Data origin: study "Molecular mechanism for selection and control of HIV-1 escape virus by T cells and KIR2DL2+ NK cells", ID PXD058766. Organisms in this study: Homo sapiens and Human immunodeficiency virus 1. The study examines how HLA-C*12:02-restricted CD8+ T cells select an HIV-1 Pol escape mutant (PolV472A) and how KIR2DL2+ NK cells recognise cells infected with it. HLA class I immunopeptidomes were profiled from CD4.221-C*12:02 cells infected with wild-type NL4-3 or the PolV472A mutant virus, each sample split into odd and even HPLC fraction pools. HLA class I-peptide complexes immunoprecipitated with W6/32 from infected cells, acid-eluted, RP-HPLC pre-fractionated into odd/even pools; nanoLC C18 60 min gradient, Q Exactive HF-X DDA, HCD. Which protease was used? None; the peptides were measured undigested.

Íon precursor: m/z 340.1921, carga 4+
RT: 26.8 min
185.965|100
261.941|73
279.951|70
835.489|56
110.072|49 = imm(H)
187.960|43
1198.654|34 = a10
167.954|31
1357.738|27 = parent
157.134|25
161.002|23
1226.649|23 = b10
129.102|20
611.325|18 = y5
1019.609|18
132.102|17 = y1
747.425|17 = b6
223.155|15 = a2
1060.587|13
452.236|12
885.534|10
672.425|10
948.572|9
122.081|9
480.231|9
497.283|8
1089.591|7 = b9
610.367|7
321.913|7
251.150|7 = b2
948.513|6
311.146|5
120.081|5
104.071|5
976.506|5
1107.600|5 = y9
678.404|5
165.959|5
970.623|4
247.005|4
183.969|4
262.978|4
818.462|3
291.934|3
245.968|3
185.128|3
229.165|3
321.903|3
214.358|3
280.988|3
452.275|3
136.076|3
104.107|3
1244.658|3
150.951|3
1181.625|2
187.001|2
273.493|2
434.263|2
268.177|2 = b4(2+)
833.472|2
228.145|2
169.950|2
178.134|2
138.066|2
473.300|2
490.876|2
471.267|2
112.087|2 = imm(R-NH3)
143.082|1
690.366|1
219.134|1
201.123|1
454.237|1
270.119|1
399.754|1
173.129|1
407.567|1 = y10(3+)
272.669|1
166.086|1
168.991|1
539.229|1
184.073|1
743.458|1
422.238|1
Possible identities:
1. HIKRPDDRAHL (prob. 99%)
Mods: none
Molecular formula: C58H96N22O16
Calculated mass: 1356.7375 Da
Cleavages seen: 6 of 10
Source protein: BTB/POZ domain-containing adapter for CUL3-mediated RhoA degradation protein 3 (KCTD10, Q9H3F6)
Taxon: Homo sapiens